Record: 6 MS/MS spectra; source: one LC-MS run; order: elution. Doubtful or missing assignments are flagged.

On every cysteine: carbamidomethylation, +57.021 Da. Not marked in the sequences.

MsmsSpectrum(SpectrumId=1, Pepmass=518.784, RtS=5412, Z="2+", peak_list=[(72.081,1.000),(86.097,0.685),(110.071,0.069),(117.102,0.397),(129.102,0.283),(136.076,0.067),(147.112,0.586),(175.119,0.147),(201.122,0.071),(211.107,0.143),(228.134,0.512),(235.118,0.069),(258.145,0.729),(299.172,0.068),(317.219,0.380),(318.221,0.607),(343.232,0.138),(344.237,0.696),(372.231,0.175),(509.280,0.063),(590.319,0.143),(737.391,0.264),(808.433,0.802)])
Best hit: VQAFGASISR selected as M+1
Conf.: 0.85
Bonds covered: 4 of 9
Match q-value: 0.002
Ions assigned:
* 72.081 = imm(V)
* 86.097 = imm(L/I)
* 175.119 = y1
* 201.122 = internal SI
* 211.107 = b2-NH3
* 228.134 = b2
* 299.172 = b3
* 509.280 = precursor-H2O(2+)
* 590.319 = y6
* 737.391 = y7
* 808.433 = y8

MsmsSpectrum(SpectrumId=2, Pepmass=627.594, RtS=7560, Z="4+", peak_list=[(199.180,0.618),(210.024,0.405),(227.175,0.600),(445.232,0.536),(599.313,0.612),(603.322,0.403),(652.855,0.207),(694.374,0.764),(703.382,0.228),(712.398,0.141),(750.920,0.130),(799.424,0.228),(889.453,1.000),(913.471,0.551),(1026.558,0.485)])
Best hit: ARLEQAHTGLQVTLVPMVSRGDK selected as M+1
Conf.: 0.60
Ions assigned:
* 445.232 = y8(2+)
* 603.322 = b11(2+)
* 652.855 = b12(2+)
* 694.374 = b13-H2O(2+)
* 703.382 = b13(2+)
* 750.920 = b14-H2O(2+)
* 889.453 = y8

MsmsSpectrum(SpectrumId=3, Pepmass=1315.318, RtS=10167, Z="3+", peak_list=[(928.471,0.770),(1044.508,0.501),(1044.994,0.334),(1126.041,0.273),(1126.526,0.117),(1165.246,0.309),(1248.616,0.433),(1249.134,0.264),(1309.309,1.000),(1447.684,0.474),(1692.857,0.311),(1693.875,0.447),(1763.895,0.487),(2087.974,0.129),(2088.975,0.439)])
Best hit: MKQTQYVAREPDAHGFIDYPQQEHAVWNTLITR selected as M+1
Conf.: 0.60
Ions assigned:
* 928.471 = y15(2+)
* 1044.508 = b18(2+)
* 1126.041 = b19(2+)
* 1248.616 = y21(2+)
* 1309.309 = precursor-NH3(3+)
* 1447.684 = b12
* 1692.857 = y14
* 1693.875 = y14 13C
* 2087.974 = b18
* 2088.975 = b18 13C

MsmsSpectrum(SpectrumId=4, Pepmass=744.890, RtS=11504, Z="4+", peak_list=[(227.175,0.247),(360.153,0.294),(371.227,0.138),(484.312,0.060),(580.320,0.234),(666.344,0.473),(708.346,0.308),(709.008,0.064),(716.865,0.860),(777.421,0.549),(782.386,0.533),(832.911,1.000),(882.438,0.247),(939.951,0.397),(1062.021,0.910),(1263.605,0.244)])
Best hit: LLSGLLAGQPFDVTMTGDASLSKRPMNR selected as M+1
Conf.: 0.85
Bonds covered: 11 of 27
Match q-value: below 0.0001
Ions assigned:
* 227.175 = b2
* 360.153 = internal PFD
* 371.227 = b4
* 484.312 = b5
* 580.320 = y10(2+)
* 666.344 = y12(2+)
* 708.346 = y19(3+)
* 716.865 = y13(2+)
* 782.386 = y14(2+)
* 832.911 = y15(2+)
* 882.438 = y16(2+)
* 939.951 = y17(2+)
* 1062.021 = y19(2+)

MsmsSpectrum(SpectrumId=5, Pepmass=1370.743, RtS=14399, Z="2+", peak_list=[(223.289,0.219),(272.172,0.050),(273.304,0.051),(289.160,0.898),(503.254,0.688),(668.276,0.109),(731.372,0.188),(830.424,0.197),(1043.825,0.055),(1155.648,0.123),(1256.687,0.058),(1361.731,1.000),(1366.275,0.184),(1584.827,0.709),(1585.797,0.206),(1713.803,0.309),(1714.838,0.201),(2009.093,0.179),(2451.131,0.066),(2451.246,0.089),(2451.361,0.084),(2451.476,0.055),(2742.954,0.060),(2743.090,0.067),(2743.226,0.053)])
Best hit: VEKVTDILKEGQEVEVLVLDVDNR selected as M+1
Conf.: 0.45
Close rivals: VEKVTDILKEGQ(+0.98)EVEVLVLDVDNR 0.15
The 1 Da shift has two readings: isotope or deamidation.
Ions assigned (best match):
* 289.160 = y2
* 503.254 = y4
* 731.372 = y6
* 830.424 = y7
* 1155.648 = b10
* 1361.731 = precursor-NH3(2+)
* 1584.827 = y14
* 2009.093 = b18
* 2451.361 = b22

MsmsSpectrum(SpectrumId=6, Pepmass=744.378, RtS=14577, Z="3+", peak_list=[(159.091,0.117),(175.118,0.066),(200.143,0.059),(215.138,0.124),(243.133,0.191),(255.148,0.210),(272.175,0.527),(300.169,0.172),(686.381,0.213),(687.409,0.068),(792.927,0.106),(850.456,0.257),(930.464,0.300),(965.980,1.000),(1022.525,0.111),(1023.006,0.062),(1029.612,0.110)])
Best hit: WLACDNVAQVAAAIRDMAVR selected as M+1
Conf.: 0.90
Bonds covered: 7 of 19
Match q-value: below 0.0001
Ions assigned:
* 159.091 = imm(W)
* 175.118 = y1
* 272.175 = a2
* 300.169 = b2
* 686.381 = y13(2+)
* 792.927 = y15(2+)
* 850.456 = y16(2+)
* 930.464 = y17(2+)
* 965.980 = y18(2+)
* 1022.525 = y19(2+)

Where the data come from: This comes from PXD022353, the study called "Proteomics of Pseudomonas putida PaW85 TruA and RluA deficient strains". This one is from Pseudomonas putida KT2440. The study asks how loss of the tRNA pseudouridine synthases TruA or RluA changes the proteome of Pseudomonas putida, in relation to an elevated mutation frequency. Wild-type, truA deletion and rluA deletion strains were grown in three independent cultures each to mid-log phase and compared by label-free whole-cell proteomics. Sample conditions: strain: PaW85 (KT2440 isogenic); material: whole cells; genotype: truA deletion; medium: M9 glucose + casamino acids; time: mid-log phase. Digestion was done with trypsin. The instrument was LTQ Orbitrap XL.